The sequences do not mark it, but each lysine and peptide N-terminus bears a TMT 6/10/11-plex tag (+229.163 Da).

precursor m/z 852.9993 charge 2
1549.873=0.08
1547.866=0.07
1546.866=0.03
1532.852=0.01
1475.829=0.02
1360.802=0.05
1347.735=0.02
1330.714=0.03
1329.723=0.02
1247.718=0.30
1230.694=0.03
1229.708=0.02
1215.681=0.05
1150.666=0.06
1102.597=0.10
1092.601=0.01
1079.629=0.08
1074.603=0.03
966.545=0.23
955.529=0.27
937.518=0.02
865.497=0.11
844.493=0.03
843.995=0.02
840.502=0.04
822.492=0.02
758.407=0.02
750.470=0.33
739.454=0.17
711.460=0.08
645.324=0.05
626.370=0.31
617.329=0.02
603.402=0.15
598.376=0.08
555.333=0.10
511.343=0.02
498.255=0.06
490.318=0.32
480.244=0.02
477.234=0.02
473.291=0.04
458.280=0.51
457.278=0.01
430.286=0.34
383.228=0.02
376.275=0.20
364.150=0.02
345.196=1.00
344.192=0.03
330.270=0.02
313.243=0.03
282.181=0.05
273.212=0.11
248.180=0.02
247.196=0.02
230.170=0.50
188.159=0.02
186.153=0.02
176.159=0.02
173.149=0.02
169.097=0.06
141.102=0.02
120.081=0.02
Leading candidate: DLPAITDFINK (0.99)
Modifications: only the fixed ones
Error: -1.4 ppm
Share of listed intensity explained: 90%
Protein: Thioredoxin domain-containing protein 5 homolog (prtp, Q9VYV3)
Taxon: Drosophila melanogaster
Stretches of unproven order: none
Assigned peaks: 345.196 [b1], 458.280 [b2], 230.170 [tag ion], 430.286 [a2], 750.470 [y4], 490.318 [y2], 626.370 [b4], 1247.718 [y9], 955.529 [b7], 966.545 [y6], 376.275 [y1], 739.454 [b5], 603.402 [y3], 865.497 [y5], 1102.597 [b8], 555.333 [b3], 711.460 [a5], 598.376 [a4], 1079.629 [y7], 169.097 [int. PA], 498.255 [int. PAITD], 1150.666 [y8], 1360.802 [y10], 1215.681 [b9], 282.181 [int. LPA], 645.324 [int. PAITDF], 840.502 [b6], 473.291 [y2-NH3], 844.493 [precursor-NH3²⁺], 1074.603 [a8], 1230.694 [y9-NH3], 364.150 [int. TDF], 1329.723 [b10], 843.995 [precursor-H2O²⁺], 477.234 [int. ITDF], 383.228 [int. PAIT], 937.518 [b7-H2O], 1229.708 [y9-H2O], 120.081 [imm(F)], 822.492 [b6-H2O], 141.102 [int. PA-CO]

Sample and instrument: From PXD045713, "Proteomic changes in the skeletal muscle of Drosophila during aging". organism=Drosophila melanogaster. The sample: run type: fraction series; strain: w1118; material: thorax (skeletal muscle), male; mixed conditions: age 1 week and 8 weeks; fraction: 1. Peptides were produced with trypsin as the protease. Recorded with HCD fragmentation (instrument: Orbitrap Fusion).